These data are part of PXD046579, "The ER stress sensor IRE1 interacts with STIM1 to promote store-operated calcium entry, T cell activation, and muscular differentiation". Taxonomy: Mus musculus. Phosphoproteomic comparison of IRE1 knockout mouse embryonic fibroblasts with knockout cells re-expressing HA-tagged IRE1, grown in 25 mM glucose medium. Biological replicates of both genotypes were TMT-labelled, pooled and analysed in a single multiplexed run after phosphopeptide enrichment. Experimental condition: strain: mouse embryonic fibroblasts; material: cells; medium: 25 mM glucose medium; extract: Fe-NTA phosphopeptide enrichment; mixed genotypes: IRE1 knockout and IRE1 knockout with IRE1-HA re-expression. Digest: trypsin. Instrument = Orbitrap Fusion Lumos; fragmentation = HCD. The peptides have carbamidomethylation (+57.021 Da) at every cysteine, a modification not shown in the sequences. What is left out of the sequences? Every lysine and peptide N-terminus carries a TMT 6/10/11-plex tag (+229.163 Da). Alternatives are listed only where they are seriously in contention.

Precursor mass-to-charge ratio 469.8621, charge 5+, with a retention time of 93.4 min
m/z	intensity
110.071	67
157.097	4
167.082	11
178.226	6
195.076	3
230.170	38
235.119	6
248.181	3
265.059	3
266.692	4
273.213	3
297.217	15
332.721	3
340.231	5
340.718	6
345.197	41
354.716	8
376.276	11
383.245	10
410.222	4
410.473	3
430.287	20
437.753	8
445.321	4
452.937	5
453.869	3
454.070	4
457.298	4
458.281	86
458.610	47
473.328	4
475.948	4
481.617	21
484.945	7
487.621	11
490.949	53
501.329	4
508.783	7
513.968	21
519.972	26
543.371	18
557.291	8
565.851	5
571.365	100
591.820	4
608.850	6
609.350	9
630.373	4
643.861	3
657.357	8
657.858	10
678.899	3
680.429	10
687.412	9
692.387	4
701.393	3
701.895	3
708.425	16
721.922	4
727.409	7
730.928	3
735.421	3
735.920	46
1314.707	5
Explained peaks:
y1+ +K	376.276
y2++ +R	266.692
y3++ +K	445.321
y3+++	297.217
y4+++ +E	340.231
y5+++ +E	383.245
y7++ +PE	687.412
y7+++	458.610
b1+ +D	345.197
b2+ +L	458.281
b3+ +L	571.365
b4+ +H	708.425
b4++	354.716
y4-NH3++	501.329
y5-NH3++	565.851
y6-NH3++	630.373
y7-NH3++	678.899
y8-H3PO4++	721.922
b6-H3PO4++	437.753
a2+	430.287
a3+	543.371
a4+	680.429
internal HP	235.119
internal PS(+79.97)	265.059
imm H	110.071
intact tag	230.170
Putative peptide: DLLHPS(+79.97)PEEEKRK
Confidence: 99%
Mods: phosphorylation on S6
Elemental formula: C92[13C]12H173N23[15N]3O32P
Monoisotopic mass: 2344.2760 Da
Error: -0.8 ppm
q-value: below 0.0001
Protein: Small ribosomal subunit protein eS27 (Rps27, Q6ZWU9)
Measured neutral mass: 2344.274 Da